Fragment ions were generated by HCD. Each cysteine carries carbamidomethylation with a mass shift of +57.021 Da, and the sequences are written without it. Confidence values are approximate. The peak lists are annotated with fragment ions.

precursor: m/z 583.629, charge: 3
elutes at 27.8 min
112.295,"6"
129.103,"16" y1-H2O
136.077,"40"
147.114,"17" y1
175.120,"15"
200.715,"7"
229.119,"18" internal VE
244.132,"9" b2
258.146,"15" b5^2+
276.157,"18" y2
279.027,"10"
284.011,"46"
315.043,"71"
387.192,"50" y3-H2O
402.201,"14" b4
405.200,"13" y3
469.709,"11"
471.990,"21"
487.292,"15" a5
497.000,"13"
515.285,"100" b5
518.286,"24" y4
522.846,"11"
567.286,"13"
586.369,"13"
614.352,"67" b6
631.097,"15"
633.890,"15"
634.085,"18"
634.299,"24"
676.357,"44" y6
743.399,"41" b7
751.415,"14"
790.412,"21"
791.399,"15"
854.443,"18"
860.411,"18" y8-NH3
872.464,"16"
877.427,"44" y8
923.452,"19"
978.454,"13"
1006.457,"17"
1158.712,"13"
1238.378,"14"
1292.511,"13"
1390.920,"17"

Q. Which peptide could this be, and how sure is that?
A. {"KDSALVEESNGTLEEK": "99%"}

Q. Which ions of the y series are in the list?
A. y1, y2, y3, y4, y6 and y8.